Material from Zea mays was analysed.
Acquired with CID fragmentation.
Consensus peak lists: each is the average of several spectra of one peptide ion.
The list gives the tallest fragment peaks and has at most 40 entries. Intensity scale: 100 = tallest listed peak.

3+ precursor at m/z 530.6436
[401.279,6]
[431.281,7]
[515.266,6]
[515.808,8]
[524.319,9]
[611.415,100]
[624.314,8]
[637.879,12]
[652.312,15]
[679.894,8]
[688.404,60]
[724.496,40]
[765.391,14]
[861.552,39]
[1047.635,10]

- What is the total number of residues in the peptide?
  A total of 13 residues.

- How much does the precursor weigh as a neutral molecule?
  From (m/z − 1.00728) × 3 we get 1588.909 Da.

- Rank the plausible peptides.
  DVTNIWHIPLLLR 0.99

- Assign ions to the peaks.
    401.279 y3+
  431.281 y7++
  515.808 y8-NH3++
  524.319 y8++
  611.415 y5+
  637.879 y10++
  679.894 y11-NH3++
  688.404 y11++
  724.496 y6+
  861.552 y7+
  1047.635 y8+

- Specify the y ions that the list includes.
  y3, y5, y6, y7, y8, y10 and y11.

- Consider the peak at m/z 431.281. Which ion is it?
  At m/z 431.281 the ion is y7++, which denotes the last 7 residues (HIPLLLR), charge 2+.

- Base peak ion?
  The identity of the m/z 611.415 peak is y5+: the last 5 residues (PLLLR), charge 1+.